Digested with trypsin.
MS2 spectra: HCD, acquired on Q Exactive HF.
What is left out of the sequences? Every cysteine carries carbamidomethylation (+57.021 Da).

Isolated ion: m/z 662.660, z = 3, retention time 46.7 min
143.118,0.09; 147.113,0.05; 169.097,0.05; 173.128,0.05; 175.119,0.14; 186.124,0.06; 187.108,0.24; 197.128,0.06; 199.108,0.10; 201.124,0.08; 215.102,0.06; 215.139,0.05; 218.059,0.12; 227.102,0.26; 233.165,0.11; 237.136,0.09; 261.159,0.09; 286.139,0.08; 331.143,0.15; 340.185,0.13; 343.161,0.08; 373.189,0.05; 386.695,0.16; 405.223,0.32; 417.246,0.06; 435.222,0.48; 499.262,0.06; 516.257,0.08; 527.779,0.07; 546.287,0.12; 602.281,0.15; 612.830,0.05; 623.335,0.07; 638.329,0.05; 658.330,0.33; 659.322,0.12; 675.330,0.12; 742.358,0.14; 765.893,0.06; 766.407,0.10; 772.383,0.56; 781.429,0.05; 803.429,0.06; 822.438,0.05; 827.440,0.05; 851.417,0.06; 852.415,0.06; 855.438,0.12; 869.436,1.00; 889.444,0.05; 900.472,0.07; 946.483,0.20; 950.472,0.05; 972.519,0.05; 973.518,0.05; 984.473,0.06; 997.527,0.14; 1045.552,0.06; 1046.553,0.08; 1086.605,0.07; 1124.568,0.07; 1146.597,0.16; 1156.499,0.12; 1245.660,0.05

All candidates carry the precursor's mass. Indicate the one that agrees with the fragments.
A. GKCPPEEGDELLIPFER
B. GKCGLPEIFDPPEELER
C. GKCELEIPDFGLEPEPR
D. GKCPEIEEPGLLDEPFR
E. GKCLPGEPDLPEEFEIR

GKCGLPEIFDPPEELER, choice B.

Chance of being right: 99%
Peaks accounted for: 169.097 is b2-NH3 | 175.119 is y1 | 186.124 is b2 | 199.108 is PE-CO internal | 218.059 is CG internal | 227.102 is PE internal | 233.165 is IF-CO internal | 261.159 is IF internal | 331.143 is CGL internal | 340.185 is LPE internal | 386.695 is y6²⁺ | 417.246 is y3 | 435.222 is y7²⁺ | 516.257 is b5 | 546.287 is y4 | 602.281 is PEIFD internal | 675.330 is y5 | 742.358 is b7 | 772.383 is y6 | 827.440 is a8 | 852.415 is y7-NH3 | 855.438 is b8 | 869.436 is y7